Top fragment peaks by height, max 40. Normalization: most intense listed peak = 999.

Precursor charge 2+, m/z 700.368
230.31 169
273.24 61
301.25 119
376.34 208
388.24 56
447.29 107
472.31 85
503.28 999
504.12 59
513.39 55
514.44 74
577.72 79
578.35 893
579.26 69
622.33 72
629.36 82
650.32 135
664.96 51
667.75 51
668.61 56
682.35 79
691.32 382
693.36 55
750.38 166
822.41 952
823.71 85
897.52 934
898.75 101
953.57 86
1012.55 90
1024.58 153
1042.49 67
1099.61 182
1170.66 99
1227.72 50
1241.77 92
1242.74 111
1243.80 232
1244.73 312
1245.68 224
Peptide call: [+229.1629]-ASDFGDMAK[+229.1629]
Probability correct: 99%
Also possible: none
Formula: C55[13C]8H100N12[15N]2O19S | Calculated mass: 1398.7219 Da | Share of listed intensity explained: 73% | Bonds covered: 8 of 8 | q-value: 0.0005 | Organism: Paratrimastix pyriformis | Termini: one end was not made by the enzyme | Residues the ladder does not order: none
What each peak is:
503.28,b3
822.41,b6
897.52,y6
578.35,y3
691.32,parent-H2O^2
376.34,y1
1099.61,y8
750.38,y5
1024.58,b8
650.32,b4
301.25,b1
447.29,y2
1012.55,y7
953.57,b7
622.33,a4
579.26,y3 isotope
273.24,a1
504.12,b3 isotope
388.24,b2
693.36,y4

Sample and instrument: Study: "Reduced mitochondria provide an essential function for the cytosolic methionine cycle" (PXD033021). The sample material stems from Paratrimastix pyriformis. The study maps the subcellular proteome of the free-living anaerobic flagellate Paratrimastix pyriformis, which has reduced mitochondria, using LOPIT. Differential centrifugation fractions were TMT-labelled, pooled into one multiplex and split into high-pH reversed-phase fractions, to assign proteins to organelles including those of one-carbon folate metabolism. Protease: trypsin. Fragment spectra were generated by CID and measured on Orbitrap Fusion. Fragment tolerance: 0.5 m/z.